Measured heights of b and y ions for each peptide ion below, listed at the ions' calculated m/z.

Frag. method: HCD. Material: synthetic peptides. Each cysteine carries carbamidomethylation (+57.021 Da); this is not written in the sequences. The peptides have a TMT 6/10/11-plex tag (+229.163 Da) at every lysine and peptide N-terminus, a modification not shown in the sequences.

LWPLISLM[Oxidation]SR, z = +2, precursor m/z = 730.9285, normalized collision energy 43
175.119 = 22 "y1"
262.151 = 13 "y2"
343.254 = 100 "b1"
529.334 = 41 "b2"
626.386 = 3 "b3"
722.387 = 1 "y6"
739.470 = 18 "b4"
852.555 = 6 "b5"
932.523 = 2 "y8"
939.586 = 6 "b6"

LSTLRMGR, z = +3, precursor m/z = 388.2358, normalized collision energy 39
175.119 = 100 "y1"
182.094 = 2 "y3^2"
232.140 = 42 "y2"
260.145 = 6 "y4^2"
316.687 = 5 "y5^2"
343.254 = 53 "b1"
363.181 = 62 "y3"
400.763 = 8 "b5^2"
410.727 = 25 "y7^2"
430.286 = 55 "b2"
494.794 = 8 "b7^2"
519.282 = 4 "y4"
531.334 = 48 "b3"
644.418 = 7 "b4"
820.446 = 3 "y7"

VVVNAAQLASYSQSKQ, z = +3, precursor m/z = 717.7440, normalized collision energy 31
147.076 = 53 "y1"
403.732 = 11 "y5^2"
504.334 = 29 "y2"
527.375 = 18 "b3"
528.780 = 10 "y7^2"
591.366 = 64 "y3"
641.418 = 40 "b4"
712.456 = 99 "b5"
719.425 = 51 "y4"
783.493 = 85 "b6"
806.457 = 100 "y5"
911.551 = 85 "b7"
969.520 = 38 "y6"
1003.078 = 19 "b15^2"
1024.635 = 19 "b8"
1056.552 = 71 "y7"
1095.672 = 23 "b9"
1127.589 = 36 "y8"
1182.704 = 11 "b10"
1240.673 = 15 "y9"

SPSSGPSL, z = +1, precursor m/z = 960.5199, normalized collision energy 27
316.187 = 8 "y3"
317.202 = 41 "b1"
373.208 = 4 "y4"
414.255 = 1 "b2"
460.240 = 7 "y5"
501.287 = 20 "b3"
547.272 = 2 "y6"
588.319 = 32 "b4"
644.325 = 100 "y7"
645.341 = 41 "b5"
742.393 = 2 "b6"
829.425 = 15 "b7"

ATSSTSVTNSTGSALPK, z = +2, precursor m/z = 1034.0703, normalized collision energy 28
301.207 = 8 "b1"
376.276 = 4 "y1"
402.255 = 6 "b2"
473.328 = 100 "y2"
489.287 = 5 "b3"
576.319 = 4 "b4"
586.413 = 15 "y3"
657.450 = 4 "y4"
677.367 = 7 "b5"
764.399 = 9 "b6"
801.503 = 5 "y6"
863.467 = 14 "b7"
902.551 = 5 "y7"
964.515 = 8 "b8"
989.583 = 7 "y8"
1078.558 = 6 "b9"
1103.626 = 4 "y9"
1165.590 = 6 "b10"
1204.673 = 13 "y10"
1266.637 = 5 "b11"
1390.774 = 4 "y12"
1410.691 = 6 "b13"
1481.728 = 16 "b14"
1594.812 = 30 "b15"

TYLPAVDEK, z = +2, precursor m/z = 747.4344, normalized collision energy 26
331.218 = 20 "b1"
376.276 = 14 "y1"
444.255 = 1 "y6^2"
494.281 = 23 "b2"
505.318 = 59 "y2"
607.365 = 97 "b3"
620.345 = 11 "y3"
719.414 = 6 "y4"
775.455 = 4 "b5"
790.451 = 4 "y5"
874.524 = 9 "b6"
887.504 = 100 "y6"
989.551 = 44 "b7"
1000.588 = 13 "y7"
1118.593 = 10 "b8"
1163.651 = 16 "y8"

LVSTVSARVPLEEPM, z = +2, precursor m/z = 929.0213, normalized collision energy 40
150.058 = 8 "y1"
247.111 = 61 "y2"
343.254 = 100 "b1"
442.323 = 35 "b2"
522.324 = 35 "b8^2"
529.355 = 19 "b3"
620.385 = 3 "b10^2"
630.402 = 23 "b4"
715.333 = 7 "y6"
729.471 = 22 "b5"
741.448 = 21 "b12^2"
805.969 = 11 "b13^2"
816.503 = 17 "b6"
854.496 = 4 "b14^2"
887.540 = 9 "b7"
1128.572 = 5 "y10"
1415.720 = 7 "y13"
1514.788 = 11 "y14"

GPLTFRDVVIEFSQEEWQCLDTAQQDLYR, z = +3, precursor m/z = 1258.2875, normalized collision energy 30
175.119 = 28 "y1"
287.192 = 11 "b1"
338.182 = 16 "y2"
451.266 = 60 "y3"
508.790 = 49 "b7^2"
566.293 = 9 "y4"
607.858 = 16 "b9^2"
664.400 = 17 "b10^2"
694.352 = 20 "y5"
728.922 = 49 "b11^2"
802.456 = 29 "b12^2"
822.410 = 33 "y6"
845.972 = 24 "b13^2"
893.448 = 30 "y7"
910.001 = 37 "b14^2"
974.523 = 62 "b15^2"
994.495 = 100 "y8"
1016.573 = 10 "b7"
1039.044 = 89 "b16^2"
1109.522 = 59 "y9"
1115.641 = 10 "b8"
1132.083 = 51 "b17^2"
1196.113 = 67 "b18^2"
1276.128 = 21 "b19^2"
1332.670 = 30 "b20^2"
1382.637 = 67 "y11"
1390.184 = 31 "b21^2"
1440.707 = 14 "b22^2"
1456.836 = 11 "b11"
1510.695 = 28 "y12"
1661.798 = 14 "b26^2"
1696.775 = 13 "y13"

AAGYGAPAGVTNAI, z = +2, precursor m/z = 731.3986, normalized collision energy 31
132.102 = 1 "y1"
203.139 = 3 "y2"
301.207 = 3 "b1"
317.182 = 3 "y3"
372.244 = 3 "b2"
418.230 = 4 "y4"
429.266 = 2 "b3"
592.329 = 7 "b4"
649.351 = 16 "b5"
720.388 = 100 "b6"
742.409 = 8 "y8"
817.441 = 2 "b7"
888.478 = 16 "b8"
945.499 = 27 "b9"
1044.568 = 19 "b10"
1145.615 = 4 "b11"